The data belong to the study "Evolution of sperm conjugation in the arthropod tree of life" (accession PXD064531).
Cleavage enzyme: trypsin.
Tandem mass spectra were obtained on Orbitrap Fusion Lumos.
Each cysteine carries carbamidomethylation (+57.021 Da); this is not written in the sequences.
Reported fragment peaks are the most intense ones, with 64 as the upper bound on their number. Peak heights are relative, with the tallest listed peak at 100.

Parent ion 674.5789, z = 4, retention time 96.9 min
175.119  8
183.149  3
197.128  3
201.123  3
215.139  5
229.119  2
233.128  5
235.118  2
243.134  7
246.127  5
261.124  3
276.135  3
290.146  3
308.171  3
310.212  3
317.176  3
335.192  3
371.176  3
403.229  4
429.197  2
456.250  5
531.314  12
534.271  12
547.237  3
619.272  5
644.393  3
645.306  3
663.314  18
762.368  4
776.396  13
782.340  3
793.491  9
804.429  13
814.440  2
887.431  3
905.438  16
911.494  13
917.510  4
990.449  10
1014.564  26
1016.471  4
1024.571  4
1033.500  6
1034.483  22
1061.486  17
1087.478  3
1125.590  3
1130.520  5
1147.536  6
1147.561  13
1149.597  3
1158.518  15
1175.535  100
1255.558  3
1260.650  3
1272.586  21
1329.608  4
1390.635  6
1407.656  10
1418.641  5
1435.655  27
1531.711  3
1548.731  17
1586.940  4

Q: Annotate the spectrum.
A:
| m/z | ion |
|---|---|
| 175.119 | y1 |
| 290.146 | y2 |
| 403.229 | y3 |
| 534.271 | y4 |
| 663.314 | y5 |
| 776.396 | y6 |
| 905.438 | y7 |
| 1034.483 | y8 |
| 1147.561 | y9 |
| 1260.650 | y10 |
| 235.118 | b2 |
| 762.368 | b6 |
| 990.449 | b8 |
| 1061.486 | b9 |
| 1175.535 | b10 |
| 1272.586 | b11 |
| 1435.655 | b12 |
| 1548.731 | b13 |
| 645.306 | y5-H2O |
| 887.431 | y7-H2O |
| 1016.471 | y8-H2O |
| 1158.518 | b10-NH3 |
| 1255.558 | b11-NH3 |
| 1531.711 | b13-NH3 |
| 1033.500 | a9 |
| 1147.536 | a10 |
| 1407.656 | a12 |
| 201.123 | internal-LD-CO |
| 215.139 | internal-LE-CO |
| 229.119 | internal-LD |
| 233.128 | internal-PY-CO |
| 243.134 | internal-LE |
| 261.124 | internal-PY |

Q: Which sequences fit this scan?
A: PHNYHINNANPYLLEELEMLDR
Probability correct: 98%

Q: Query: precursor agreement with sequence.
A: Compared with the calculated m/z (674.5788), the error amounts to +0.2 ppm.

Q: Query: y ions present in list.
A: y1, y2, y3, y4, y5, y6, y7, y8, y9 and y10.